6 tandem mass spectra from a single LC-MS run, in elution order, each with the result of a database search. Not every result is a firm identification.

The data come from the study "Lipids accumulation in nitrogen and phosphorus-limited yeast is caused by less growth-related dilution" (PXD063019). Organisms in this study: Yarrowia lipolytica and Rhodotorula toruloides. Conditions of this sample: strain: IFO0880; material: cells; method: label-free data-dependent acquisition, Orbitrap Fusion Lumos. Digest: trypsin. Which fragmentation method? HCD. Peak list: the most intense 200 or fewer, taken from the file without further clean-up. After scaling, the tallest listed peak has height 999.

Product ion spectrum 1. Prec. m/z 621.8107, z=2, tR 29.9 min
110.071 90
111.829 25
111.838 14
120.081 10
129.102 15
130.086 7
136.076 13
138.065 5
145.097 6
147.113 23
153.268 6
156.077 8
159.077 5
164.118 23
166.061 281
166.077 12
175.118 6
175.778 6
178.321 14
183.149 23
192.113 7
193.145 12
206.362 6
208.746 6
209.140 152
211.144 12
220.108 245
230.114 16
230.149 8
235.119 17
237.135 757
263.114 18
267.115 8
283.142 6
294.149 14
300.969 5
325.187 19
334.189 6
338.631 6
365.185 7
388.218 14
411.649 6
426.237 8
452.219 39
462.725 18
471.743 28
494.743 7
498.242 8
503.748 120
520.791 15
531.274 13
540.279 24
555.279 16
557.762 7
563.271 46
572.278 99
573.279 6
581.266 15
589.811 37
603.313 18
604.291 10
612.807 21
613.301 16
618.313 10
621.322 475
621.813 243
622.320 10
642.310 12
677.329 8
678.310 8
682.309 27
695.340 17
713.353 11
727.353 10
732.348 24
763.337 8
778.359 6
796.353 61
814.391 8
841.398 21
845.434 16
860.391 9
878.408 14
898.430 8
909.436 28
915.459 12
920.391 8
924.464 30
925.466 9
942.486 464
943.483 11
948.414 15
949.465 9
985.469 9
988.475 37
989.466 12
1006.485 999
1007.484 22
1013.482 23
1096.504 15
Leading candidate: VHPLNTESAM[Oxidation]K (prob. 0.99)
Fragment assignments: 110.07 (H immonium) | 129.10 (y1-H2O) | 130.09 (y1-NH3) | 147.11 (y1) | 159.08 (internal-SA) | 183.15 (internal-PL-CO) | 209.14 (a2) | 211.14 (internal-PL) | 230.15 (y2-CH4SO) | 235.12 (internal-HP) | 237.14 (b2) | 294.15 (y2) | 325.19 (internal-PLN) | 334.19 (b3) | 365.19 (y3) | 388.22 (y4-CH4SO) | 426.24 (internal-PLNT) | 452.22 (y4) | 494.74 (y9-H2O++) | 503.75 (y9++) | 540.28 (y10-CH4SO++) | 555.28 (internal-PLNTE) | 563.27 (y10-H2O++) | 572.28 (y10++) | 581.27 (y5) | 589.81 (p-CH4SO++) | 612.81 (p-H2O++) | 618.31 (y6-CH4SO) | 621.81 (p++) | 642.31 (internal-PLNTES) | 682.31 (y6) | 732.35 (y7-CH4SO) | 796.35 (y7) | 845.43 (y8-CH4SO) | 909.44 (y8) | 942.49 (y9-CH4SO) | 943.48 (y9-CH4SO isotope) | 988.48 (y9-H2O) | 989.47 (y9-NH3) | 1006.49 (y9) | 1007.48 (y9 isotope) | 1096.50 (b10)

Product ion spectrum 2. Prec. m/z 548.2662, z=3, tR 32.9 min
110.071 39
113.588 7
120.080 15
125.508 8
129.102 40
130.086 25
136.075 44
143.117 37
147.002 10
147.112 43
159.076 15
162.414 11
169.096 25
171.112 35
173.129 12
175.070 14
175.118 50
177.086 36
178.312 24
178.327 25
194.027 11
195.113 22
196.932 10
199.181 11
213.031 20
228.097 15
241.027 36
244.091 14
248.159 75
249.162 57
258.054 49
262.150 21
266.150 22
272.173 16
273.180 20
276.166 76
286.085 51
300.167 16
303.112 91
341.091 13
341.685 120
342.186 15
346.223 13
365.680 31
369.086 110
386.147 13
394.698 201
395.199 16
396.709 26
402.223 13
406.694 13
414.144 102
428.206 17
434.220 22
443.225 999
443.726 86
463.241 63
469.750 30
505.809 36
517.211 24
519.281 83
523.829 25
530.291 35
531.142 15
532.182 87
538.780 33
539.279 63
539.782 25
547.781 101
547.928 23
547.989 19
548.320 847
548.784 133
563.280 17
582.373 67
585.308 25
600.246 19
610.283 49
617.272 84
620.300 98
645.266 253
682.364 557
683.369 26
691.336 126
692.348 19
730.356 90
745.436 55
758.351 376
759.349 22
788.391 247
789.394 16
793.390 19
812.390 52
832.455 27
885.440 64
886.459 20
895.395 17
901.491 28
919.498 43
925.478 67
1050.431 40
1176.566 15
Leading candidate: KDC[Trioxidation]HLIPPAGSAETR (prob. 0.75); or another sequence or form (prob. 0.25)
Fragment assignments: 110.07 (H immonium) | 159.08 (internal-SA) | 169.10 (internal-PA) | 175.12 (y1) | 195.11 (internal-PP) | 266.15 (internal-PPA) | 276.17 (y2) | 394.70 (y8++) | 395.20 (y8++ isotope) | 428.21 (b7++) | 434.22 (y9-H2O++) | 443.23 (y9++) | 443.73 (y9++ isotope) | 532.18 (b4) | 563.28 (y5) | 617.27 (a5) | 620.30 (y6) | 645.27 (b5) | 691.34 (y7) | 730.36 (a6) | 758.35 (b6) | 759.35 (b6 isotope) | 788.39 (y8) | 789.39 (y8 isotope) | 885.44 (y9)

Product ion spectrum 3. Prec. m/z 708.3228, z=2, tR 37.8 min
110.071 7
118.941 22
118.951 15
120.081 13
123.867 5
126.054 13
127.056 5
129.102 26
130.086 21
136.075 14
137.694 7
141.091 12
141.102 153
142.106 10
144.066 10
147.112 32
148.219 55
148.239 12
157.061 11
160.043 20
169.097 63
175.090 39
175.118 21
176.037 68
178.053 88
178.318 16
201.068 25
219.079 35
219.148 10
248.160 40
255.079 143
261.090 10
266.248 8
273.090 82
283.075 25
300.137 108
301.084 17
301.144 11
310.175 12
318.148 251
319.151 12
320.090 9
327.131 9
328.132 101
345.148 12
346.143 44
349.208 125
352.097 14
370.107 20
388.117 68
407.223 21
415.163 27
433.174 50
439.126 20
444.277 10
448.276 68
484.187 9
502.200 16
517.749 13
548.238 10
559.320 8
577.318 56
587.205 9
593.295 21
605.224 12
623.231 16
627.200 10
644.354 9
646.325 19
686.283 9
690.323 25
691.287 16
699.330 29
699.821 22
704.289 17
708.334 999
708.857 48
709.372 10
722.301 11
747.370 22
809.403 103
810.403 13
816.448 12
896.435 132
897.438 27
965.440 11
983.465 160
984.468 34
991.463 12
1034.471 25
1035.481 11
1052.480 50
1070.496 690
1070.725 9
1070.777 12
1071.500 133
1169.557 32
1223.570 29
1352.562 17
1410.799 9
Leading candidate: C[Nethylmaleimide]VSSSTM[Oxidation]EVTTK picked at isotope +2 (prob. 0.90)
Fragment assignments: 129.10 (y1-H2O) | 130.09 (y1-NH3) | 147.11 (y1) | 201.07 (a1) | 248.16 (y2) | 300.14 (a2) | 328.13 (b2) | 349.21 (y3) | 415.16 (b3) | 448.28 (y4) | 484.19 (b4-H2O) | 502.20 (b4) | 577.32 (y5)

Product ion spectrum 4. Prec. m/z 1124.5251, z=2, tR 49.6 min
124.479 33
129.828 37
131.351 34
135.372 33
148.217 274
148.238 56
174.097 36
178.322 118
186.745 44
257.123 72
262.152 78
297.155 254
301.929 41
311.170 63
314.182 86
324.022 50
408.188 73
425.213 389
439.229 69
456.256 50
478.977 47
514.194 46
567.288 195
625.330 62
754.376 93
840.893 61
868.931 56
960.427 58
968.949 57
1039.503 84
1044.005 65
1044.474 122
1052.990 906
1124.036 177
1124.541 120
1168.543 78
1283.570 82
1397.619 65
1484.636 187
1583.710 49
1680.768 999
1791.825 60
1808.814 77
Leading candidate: AAPAQQPVSNDEGLDESLYSR picked at isotope +1 (prob. 0.99)
Fragment assignments: 257.12 (internal-QQ) | 262.15 (y2) | 297.16 (internal-PAQ) | 311.17 (b4) | 408.19 (y3-NH3) | 425.21 (y3) | 439.23 (b5) | 567.29 (b6) | 625.33 (y5) | 754.38 (y6) | 840.89 (y15++) | 960.43 (y17-NH3++) | 968.95 (y17++) | 1039.50 (y9) | 1044.47 (y19-NH3++) | 1052.99 (y19++) | 1168.54 (y10) | 1283.57 (y11) | 1397.62 (y12) | 1484.64 (y13) | 1583.71 (y14) | 1680.77 (y15) | 1791.83 (y16-NH3) | 1808.81 (y16)

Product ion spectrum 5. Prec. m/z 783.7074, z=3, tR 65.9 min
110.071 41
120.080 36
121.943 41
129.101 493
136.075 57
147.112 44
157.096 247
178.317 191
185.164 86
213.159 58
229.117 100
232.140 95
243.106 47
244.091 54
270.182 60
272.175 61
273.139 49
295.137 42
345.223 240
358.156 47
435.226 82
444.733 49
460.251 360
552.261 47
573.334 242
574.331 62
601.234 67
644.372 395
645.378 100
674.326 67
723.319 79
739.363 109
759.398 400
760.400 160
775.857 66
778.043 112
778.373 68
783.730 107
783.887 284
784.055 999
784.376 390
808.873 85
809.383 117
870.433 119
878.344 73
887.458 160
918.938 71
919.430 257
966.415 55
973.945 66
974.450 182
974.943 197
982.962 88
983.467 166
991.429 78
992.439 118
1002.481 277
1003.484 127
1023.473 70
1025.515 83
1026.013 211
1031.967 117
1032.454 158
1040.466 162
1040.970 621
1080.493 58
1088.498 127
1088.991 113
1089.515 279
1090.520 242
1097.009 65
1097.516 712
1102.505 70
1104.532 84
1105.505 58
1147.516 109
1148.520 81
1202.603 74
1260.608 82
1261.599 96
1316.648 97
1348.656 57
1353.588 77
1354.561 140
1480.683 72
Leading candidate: GVLDQGYHYNLSDQDAIDLGR (prob. 0.99)
Fragment assignments: 110.07 (H immonium) | 129.10 (a2) | 136.08 (Y immonium) | 157.10 (b2) | 185.16 (internal-VL-CO) | 213.16 (internal-VL) | 229.12 (internal-LD) | 232.14 (y2) | 244.09 (internal-DQ) | 270.18 (b3) | 345.22 (y3) | 435.23 (y8-H2O++) | 460.25 (y4) | 573.33 (y5) | 644.37 (y6) | 645.38 (y6 isotope) | 674.33 (b12++) | 723.32 (b13-NH3++) | 759.40 (y7) | 760.40 (y7 isotope) | 778.04 (p-NH3+++) | 778.37 (p-NH3+++ isotope) | 808.87 (y14++) | 870.43 (y8-NH3) | 887.46 (y8) | 918.94 (y16++) | 973.95 (y17-H2O++) | 974.45 (y17-NH3++) | 982.96 (y17++) | 983.47 (y17++ isotope) | 1002.48 (y9) | 1003.48 (y9 isotope) | 1031.97 (y18-NH3++) | 1040.47 (y18++) | 1088.50 (y19-NH3++) | 1088.99 (y19-NH3++ isotope) | 1089.52 (y10) | 1090.52 (y10 isotope) | 1097.01 (y19++) | 1147.52 (b10) | 1148.52 (b10 isotope) | 1202.60 (y11) | 1260.61 (b11) | 1316.65 (y12)

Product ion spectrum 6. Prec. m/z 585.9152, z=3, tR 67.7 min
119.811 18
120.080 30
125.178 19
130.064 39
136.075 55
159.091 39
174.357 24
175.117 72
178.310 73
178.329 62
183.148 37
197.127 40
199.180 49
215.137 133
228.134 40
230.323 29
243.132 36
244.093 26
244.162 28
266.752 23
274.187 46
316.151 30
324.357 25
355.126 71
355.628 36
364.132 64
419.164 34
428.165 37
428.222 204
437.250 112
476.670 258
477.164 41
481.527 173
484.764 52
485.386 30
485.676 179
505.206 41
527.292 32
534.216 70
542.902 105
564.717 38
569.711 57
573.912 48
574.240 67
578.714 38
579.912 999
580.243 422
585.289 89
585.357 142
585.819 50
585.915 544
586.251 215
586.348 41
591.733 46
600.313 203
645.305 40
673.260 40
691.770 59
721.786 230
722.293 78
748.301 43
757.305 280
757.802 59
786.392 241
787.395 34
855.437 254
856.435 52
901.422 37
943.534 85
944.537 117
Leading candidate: ELAPYDQDWYYVR + a calcium ion in place of two protons (+37.947 Da) (site open) (prob. 0.90)
Fragment assignments: 136.08 (Y immonium) | 159.09 (W immonium) | 175.12 (y1) | 215.14 (a2) | 243.13 (b2) | 244.09 (internal-QD) | 274.19 (y2) | 437.25 (y3) | 481.53 (y10+++) | 505.21 (y11+++) | 542.90 (y12+++) | 579.91 (p-H2O+++) | 580.24 (p-H2O+++ isotope) | 585.92 (p+++) | 586.25 (p+++ isotope) | 591.73 (y8++) | 600.31 (y4) | 673.26 (y9++) | 721.79 (y10++) | 722.29 (y10++ isotope) | 748.30 (y11-H2O++) | 757.31 (y11++) | 757.80 (y11++ isotope) | 786.39 (y5) | 787.40 (y5 isotope) | 901.42 (y6)